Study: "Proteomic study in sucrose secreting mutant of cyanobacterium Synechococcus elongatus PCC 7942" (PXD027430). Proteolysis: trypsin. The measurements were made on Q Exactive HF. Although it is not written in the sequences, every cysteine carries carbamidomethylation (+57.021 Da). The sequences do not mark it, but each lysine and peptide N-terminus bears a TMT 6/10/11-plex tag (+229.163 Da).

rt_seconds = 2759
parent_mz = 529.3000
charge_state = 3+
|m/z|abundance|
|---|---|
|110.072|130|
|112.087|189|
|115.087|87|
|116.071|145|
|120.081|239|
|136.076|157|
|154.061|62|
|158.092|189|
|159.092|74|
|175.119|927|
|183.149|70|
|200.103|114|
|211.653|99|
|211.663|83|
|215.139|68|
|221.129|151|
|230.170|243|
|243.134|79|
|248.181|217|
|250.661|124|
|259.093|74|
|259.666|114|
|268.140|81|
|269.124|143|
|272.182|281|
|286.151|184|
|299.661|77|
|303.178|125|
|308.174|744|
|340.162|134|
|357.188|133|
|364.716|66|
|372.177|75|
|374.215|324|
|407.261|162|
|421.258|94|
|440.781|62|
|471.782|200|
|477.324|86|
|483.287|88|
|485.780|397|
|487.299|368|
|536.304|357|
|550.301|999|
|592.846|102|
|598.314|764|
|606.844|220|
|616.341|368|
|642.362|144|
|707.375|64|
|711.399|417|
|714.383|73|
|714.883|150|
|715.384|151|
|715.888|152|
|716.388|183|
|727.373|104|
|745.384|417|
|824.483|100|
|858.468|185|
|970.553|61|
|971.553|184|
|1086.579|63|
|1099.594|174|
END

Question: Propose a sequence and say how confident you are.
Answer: NRDLLEEIAQR [99%]

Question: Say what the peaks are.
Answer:
mz,ion
175.119,y1 +R
303.178,y2 +Q
374.215,y3 +A
487.299,y4 +I
616.341,y5 +E
745.384,y6 +E
858.468,y7 +L
971.553,y8 +L
1086.579,y9 +D
250.661,b2^2 +NR
308.174,b3^2 +D
364.716,b4^2 +L
421.258,b5^2 +L
970.553,b6 +E
485.780,b6^2
1099.594,b7 +E
550.301,b7^2
606.844,b8^2 +I
642.362,b9^2 +A
158.092,y1-NH3
286.151,y2-NH3
357.188,y3-NH3
727.373,y6-H2O
483.287,b2-NH3
598.314,b3-NH3
299.661,b3-NH3^2
711.399,b4-NH3
824.483,b5-NH3
200.103,internal AQ
215.139,internal LE-CO
243.134,internal LE
259.093,internal EE
372.177,internal LEE
112.087,imm R-NH3
230.170,intact tag

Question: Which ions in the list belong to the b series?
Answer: b2, b3, b4, b5, b6, b7, b8 and b9.